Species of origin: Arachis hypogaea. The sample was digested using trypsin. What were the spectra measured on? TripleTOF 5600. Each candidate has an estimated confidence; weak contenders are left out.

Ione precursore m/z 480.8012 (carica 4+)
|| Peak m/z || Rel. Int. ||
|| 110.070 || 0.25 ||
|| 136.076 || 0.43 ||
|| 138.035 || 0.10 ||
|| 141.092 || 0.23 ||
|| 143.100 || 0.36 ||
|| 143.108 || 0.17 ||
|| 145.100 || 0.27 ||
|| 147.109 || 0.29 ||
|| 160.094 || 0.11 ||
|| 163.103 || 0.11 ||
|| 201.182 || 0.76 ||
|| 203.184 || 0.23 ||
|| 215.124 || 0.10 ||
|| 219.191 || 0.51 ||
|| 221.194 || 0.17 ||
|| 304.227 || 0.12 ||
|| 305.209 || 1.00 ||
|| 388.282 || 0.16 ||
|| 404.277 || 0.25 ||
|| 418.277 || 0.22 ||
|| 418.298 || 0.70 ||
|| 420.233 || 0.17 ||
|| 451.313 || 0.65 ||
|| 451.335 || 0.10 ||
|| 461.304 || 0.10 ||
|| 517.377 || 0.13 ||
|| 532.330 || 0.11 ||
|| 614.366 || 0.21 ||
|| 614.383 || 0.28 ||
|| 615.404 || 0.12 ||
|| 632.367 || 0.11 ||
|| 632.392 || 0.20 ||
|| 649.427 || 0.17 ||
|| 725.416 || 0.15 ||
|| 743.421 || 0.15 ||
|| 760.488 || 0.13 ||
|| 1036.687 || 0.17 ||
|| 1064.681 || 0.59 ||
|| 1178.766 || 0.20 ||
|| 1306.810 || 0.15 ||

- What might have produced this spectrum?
  [+304.2054]-IVDK[+304.2054]LEYK[+304.2054]
Conf.: secure

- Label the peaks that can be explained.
  y1 at 451.313; y2 at 614.383; y3 at 743.421; b1 at 418.298; b3 at 632.392; b4 at 1064.681; b6 at 1306.810; y3-H2O at 725.416; a4 at 1036.687; int(VDK[+304.2054]L) at 760.488; immonium Y at 136.076; whole tag at 305.209

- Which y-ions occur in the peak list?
  y1, y2 and y3.